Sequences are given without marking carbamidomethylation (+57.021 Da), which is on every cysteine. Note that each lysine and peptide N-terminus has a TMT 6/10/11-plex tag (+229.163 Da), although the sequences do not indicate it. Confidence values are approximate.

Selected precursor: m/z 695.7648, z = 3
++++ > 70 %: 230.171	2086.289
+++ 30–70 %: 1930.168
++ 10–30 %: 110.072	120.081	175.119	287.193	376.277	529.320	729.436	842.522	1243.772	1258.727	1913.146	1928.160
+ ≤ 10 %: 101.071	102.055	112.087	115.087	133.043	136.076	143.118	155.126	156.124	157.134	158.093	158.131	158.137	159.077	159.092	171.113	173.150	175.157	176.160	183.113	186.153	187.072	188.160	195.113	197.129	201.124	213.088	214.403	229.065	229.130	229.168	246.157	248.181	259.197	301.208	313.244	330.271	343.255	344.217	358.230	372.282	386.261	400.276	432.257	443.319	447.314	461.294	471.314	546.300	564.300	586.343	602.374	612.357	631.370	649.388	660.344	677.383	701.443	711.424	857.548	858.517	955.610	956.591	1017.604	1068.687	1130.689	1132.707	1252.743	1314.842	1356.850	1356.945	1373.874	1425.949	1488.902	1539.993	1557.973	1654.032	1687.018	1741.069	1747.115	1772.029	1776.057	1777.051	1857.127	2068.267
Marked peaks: 175.119 (y1), 246.157 (y2), 432.257 (y4), 546.300 (y5), 660.344 (y6), 1017.604 (y7), 1130.689 (y8), 1243.772 (y9), 1356.850 (y10), 287.193 (b1), 400.276 (b2), 529.320 (b3), 729.436 (b5), 842.522 (b6), 955.610 (b7), 1068.687 (b8), 1425.949 (b9), 1539.993 (b10), 1654.032 (b11), 1741.069 (b12), 158.093 (y1-NH3), 229.130 (y2-NH3), 612.357 (b4-H2O), 711.424 (b5-H2O), 259.197 (a1), 372.282 (a2), 701.443 (a5), 102.055 (imm. E), 112.087 (imm. R-NH3), 230.171 (whole tag)
Candidate: GIETVLLIKNNSVAR
Conf.: secure
PTMs: only the fixed ones | Calculated monoisotopic mass: 2084.2723 Da | Mass error: +0.1 ppm | Intensity explained: 38% | Cleavages seen: 13 of 14 | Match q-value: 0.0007 | From protein: Structural maintenance of chromosomes protein 6 (SMC6, Q96SB8) | Protein positions: 607-621

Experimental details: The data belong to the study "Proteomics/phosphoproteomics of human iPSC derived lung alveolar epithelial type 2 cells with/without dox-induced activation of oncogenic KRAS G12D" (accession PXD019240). The sample material stems from Homo sapiens. The sample: strain: iPSC line with NKX2-1 GFP and SFTPC tdTomato reporters; material: iPSC-derived alveolar epithelial type 2 cells; genotype: doxycycline-inducible KRAS G12D in AAVS1; extract: whole proteome; tmt mix: doxycycline vs vehicle. enzyme=trypsin. The experiment used Q Exactive HF-X as its mass spectrometer. Fragments with a clear isotope pattern were recalculated as singly charged ions.